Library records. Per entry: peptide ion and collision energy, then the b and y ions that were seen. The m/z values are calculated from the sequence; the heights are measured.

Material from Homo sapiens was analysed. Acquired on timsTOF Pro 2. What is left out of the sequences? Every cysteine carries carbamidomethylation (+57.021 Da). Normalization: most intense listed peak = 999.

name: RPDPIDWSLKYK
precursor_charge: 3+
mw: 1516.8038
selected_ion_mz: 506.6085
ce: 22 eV
ms2:
- {mass: 254.161, intensity: 743, assignment: "b2"}
- {mass: 369.188, intensity: 622, assignment: "b3"}
- {mass: 412.737, intensity: 632, assignment: "y6 2+"}
- {mass: 466.241, intensity: 813, assignment: "b4"}
- {mass: 551.355, intensity: 999, assignment: "y4"}
- {mass: 575.319, intensity: 520, assignment: "y9 2+"}
- {mass: 579.325, intensity: 613, assignment: "b5"}
- {mass: 638.387, intensity: 590, assignment: "y5"}
- {mass: 686.356, intensity: 362, assignment: "b11 2+"}
- {mass: 694.352, intensity: 790, assignment: "b6"}
- {mass: 824.466, intensity: 256, assignment: "y6"}
- {mass: 880.431, intensity: 195, assignment: "b7"}
- {mass: 939.493, intensity: 51, assignment: "y7"}
- {mass: 967.463, intensity: 335, assignment: "b8"}
- {mass: 1080.547, intensity: 492, assignment: "b9"}

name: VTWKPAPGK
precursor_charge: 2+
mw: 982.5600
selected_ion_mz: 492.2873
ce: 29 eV
ms2:
- {mass: 301.187, intensity: 999, assignment: "y3"}
- {mass: 469.277, intensity: 884, assignment: "y5"}
- {mass: 515.298, intensity: 663, assignment: "b4"}
- {mass: 597.372, intensity: 893, assignment: "y6"}
- {mass: 612.350, intensity: 516, assignment: "b5"}
- {mass: 683.388, intensity: 532, assignment: "b6"}
- {mass: 783.451, intensity: 639, assignment: "y7"}
- {mass: 837.462, intensity: 606, assignment: "b8"}
- {mass: 884.499, intensity: 590, assignment: "y8"}

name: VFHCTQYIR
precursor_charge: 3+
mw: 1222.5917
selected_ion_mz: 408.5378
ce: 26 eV
ms2:
- {mass: 384.203, intensity: 287, assignment: "b3"}
- {mass: 451.266, intensity: 656, assignment: "y3"}
- {mass: 489.235, intensity: 705, assignment: "y7 2+"}
- {mass: 544.234, intensity: 568, assignment: "b4"}
- {mass: 562.769, intensity: 518, assignment: "y8 2+"}
- {mass: 579.325, intensity: 531, assignment: "y4"}
- {mass: 645.281, intensity: 287, assignment: "b5"}
- {mass: 680.373, intensity: 524, assignment: "y5"}
- {mass: 840.403, intensity: 999, assignment: "y6"}
- {mass: 977.462, intensity: 462, assignment: "y7"}

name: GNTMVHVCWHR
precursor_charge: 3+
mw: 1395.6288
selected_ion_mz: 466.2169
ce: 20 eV
ms2:
- {mass: 273.119, intensity: 418, assignment: "b3"}
- {mass: 370.181, intensity: 798, assignment: "b7 2+"}
- {mass: 404.160, intensity: 593, assignment: "b4"}
- {mass: 447.711, intensity: 828, assignment: "y6 2+"}
- {mass: 497.245, intensity: 687, assignment: "y7 2+"}
- {mass: 498.257, intensity: 437, assignment: "y3"}
- {mass: 562.766, intensity: 779, assignment: "y8 2+"}
- {mass: 613.289, intensity: 999, assignment: "y9 2+"}
- {mass: 658.288, intensity: 388, assignment: "y4"}
- {mass: 757.356, intensity: 505, assignment: "y5"}
- {mass: 894.415, intensity: 342, assignment: "y6"}
- {mass: 993.484, intensity: 213, assignment: "y7"}
- {mass: 1124.524, intensity: 304, assignment: "y8"}

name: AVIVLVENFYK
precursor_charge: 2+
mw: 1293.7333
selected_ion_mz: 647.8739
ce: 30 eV
ms2:
- {mass: 284.197, intensity: 667, assignment: "b3"}
- {mass: 310.176, intensity: 145, assignment: "y2"}
- {mass: 383.265, intensity: 461, assignment: "b4"}
- {mass: 496.349, intensity: 557, assignment: "b5"}
- {mass: 571.287, intensity: 435, assignment: "y4"}
- {mass: 595.418, intensity: 477, assignment: "b6"}
- {mass: 700.330, intensity: 431, assignment: "y5"}
- {mass: 799.398, intensity: 694, assignment: "y6"}
- {mass: 838.503, intensity: 271, assignment: "b8"}
- {mass: 912.483, intensity: 999, assignment: "y7"}
- {mass: 985.572, intensity: 320, assignment: "b9"}
- {mass: 1011.551, intensity: 515, assignment: "y8"}
- {mass: 1124.635, intensity: 328, assignment: "y9"}

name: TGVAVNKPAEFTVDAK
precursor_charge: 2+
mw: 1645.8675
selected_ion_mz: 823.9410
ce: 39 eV
ms2:
- {mass: 329.182, intensity: 953, assignment: "b4"}
- {mass: 333.177, intensity: 611, assignment: "y3"}
- {mass: 428.250, intensity: 999, assignment: "b5"}
- {mass: 432.245, intensity: 666, assignment: "y4"}
- {mass: 670.388, intensity: 305, assignment: "b7"}
- {mass: 838.478, intensity: 379, assignment: "b9"}
- {mass: 977.494, intensity: 759, assignment: "y9"}
- {mass: 1105.589, intensity: 916, assignment: "y10"}
- {mass: 1114.589, intensity: 444, assignment: "b11"}
- {mass: 1219.632, intensity: 601, assignment: "y11"}
- {mass: 1314.705, intensity: 398, assignment: "b13"}